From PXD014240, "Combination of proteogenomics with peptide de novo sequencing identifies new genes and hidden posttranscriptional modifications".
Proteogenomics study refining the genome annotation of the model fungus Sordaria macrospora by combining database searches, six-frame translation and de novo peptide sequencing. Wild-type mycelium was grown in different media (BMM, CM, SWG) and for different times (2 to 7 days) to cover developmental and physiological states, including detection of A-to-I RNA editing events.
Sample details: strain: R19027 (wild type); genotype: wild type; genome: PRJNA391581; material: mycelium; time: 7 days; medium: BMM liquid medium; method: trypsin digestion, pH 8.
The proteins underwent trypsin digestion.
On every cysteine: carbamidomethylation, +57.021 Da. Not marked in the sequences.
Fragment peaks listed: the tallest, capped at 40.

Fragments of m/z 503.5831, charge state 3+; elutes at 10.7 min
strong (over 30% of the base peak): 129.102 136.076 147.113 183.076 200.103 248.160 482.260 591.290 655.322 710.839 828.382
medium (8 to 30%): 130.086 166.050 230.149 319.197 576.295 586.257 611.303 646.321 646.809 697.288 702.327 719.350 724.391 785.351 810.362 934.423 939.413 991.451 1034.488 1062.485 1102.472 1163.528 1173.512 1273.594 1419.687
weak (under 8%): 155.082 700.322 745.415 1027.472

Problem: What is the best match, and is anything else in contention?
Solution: AQQGRDEIEYATK
How sure: 0.99
Could also be: none close

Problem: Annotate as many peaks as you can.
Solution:
y1-H2O: 129.102
y1-NH3: 130.086
Imm-Y: 136.076
y1: 147.113
b2-NH3: 183.076
b2: 200.103
y2-H2O: 230.149
y2: 248.160
y3: 319.197
y4: 482.260
y10^2+: 591.290
y5: 611.303
y11-H2O^2+: 646.321
y11-NH3^2+: 646.809
y11^2+: 655.322
y12-NH3^2+: 710.839
y12^2+: 719.350
y6: 724.391
b7: 785.351
b9: 1027.472
b10-NH3: 1173.512
y12-H2O: 1419.687

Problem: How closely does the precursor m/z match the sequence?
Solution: The mass error is +0.5 ppm, as the calculated m/z is 503.5828.

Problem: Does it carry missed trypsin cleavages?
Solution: 1 missed: after R5.

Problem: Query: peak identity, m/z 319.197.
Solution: m/z 319.197 is identified as y3, representing the last 3 residues (ATK), charge 1+.